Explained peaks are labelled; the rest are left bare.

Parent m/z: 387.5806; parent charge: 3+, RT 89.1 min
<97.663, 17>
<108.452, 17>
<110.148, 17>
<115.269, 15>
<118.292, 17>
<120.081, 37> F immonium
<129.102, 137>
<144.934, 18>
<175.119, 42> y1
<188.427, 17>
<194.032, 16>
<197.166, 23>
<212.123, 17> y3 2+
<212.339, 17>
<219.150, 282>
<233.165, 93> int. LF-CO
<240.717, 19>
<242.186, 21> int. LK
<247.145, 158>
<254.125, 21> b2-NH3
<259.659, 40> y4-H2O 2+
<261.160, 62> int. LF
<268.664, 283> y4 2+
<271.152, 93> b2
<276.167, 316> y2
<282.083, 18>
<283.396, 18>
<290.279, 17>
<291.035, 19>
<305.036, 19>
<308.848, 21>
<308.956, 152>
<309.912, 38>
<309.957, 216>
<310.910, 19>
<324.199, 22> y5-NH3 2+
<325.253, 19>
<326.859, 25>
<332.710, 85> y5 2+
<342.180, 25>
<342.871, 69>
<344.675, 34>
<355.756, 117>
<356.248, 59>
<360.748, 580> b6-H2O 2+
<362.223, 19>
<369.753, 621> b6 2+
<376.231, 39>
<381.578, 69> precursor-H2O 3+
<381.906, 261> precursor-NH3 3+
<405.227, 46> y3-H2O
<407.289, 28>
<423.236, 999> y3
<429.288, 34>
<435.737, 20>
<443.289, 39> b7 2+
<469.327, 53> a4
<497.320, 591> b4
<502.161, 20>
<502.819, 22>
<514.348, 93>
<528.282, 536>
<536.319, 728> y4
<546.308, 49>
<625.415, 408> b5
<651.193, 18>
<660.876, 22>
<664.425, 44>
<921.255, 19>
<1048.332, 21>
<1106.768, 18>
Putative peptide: NRLLKLFTR, 0.99
Mods: none
Chemical formula: C53H93N17O12
Error: +0.9 ppm
Matched intensity: 68%
Source protein: Double-strand-break repair protein rad21 homolog (RAD21, O60216)
Organism: Homo sapiens
Residues whose order the peaks leave open: N1-R2

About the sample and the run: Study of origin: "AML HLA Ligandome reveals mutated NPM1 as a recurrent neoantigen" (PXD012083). Sample: Homo sapiens. Cell lysis, HLA class I capture with W6/32 or HLA-DR capture with L243 on Protein A Sepharose, acetic acid elution, MWCO filtration, C18 StageTip desalting; nanoLC-MS/MS on in-house C18 columns, Orbitrap Elite (patients) or Fusion Lumos (cell lines). Recorded for this sample: material: peripheral blood mononuclear cells; clinical group: acute myeloid leukemia; extract: HLA-bound peptides (immunoprecipitation). No enzymatic digestion preceded the measurement of these peptides. Peptides were fragmented with CID.